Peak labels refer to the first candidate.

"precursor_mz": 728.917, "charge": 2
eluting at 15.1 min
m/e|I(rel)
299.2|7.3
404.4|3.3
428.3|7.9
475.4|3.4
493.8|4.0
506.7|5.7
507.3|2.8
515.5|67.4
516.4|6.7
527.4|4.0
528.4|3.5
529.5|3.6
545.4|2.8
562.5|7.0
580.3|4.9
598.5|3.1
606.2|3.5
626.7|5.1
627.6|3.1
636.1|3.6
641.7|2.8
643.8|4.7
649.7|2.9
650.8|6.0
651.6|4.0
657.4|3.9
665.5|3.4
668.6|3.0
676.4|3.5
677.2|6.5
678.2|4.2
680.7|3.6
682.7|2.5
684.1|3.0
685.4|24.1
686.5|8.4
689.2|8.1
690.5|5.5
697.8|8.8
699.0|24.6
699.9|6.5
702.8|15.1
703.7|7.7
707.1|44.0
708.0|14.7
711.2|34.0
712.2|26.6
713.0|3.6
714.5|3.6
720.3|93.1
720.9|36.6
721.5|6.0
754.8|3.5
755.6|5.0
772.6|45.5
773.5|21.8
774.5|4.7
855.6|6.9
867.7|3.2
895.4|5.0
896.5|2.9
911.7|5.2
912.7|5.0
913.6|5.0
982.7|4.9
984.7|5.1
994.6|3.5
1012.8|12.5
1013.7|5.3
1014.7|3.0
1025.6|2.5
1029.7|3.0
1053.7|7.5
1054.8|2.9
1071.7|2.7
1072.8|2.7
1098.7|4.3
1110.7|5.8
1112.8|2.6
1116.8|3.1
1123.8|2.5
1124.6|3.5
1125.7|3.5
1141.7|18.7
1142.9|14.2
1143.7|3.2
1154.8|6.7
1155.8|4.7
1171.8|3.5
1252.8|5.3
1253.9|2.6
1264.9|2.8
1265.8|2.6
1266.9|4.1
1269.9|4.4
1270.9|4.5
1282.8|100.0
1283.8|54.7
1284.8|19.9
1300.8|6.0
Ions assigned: 1282.8 (b11), 720.3 (precursor-H2O++), 515.5 (y9++), 1283.8 (b11 13C), 772.6 (y7), 685.4 (b5), 773.5 (y7 13C), 1141.7 (y10-NH3), 1142.9 (y10-NH3 13C), 686.5 (b5 13C), 428.3 (b3), 1053.7 (b9), 299.2 (b2), 562.5 (y5), 982.7 (b8), 475.4 (y4), 404.4 (y3), 1029.7 (y9), 1054.8 (b9 13C)
What it could be: {"[Carbamidomethyl]-IQETRPLSATKR": "probable"}
Modified residues: carbamidomethylation on the N-terminus; Chemical formula: C61H109N21O20; Intensity explained: 48%; Cleavages seen: 7 of 11; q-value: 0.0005; Protein: Small ribosomal subunit protein uS17 (rpsQ, A6QJ83); Neutral mass: 1455.819 Da

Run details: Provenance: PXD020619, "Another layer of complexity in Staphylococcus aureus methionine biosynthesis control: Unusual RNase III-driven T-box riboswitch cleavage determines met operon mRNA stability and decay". The sample was prepared from Staphylococcus aureus subsp. aureus str. Newman. Sample conditions: strain: Newman; material: cells; medium: chemically defined medium without methionine; treatment: methionine addition after methionine deprivation; dose: 10 mM methionine; time: 60 min after methionine addition; method: Orbitrap Elite, label-free. The peptides result from digestion with trypsin. Fragmentation | CID. MS2 resolution: low (0.5 m/z tolerance).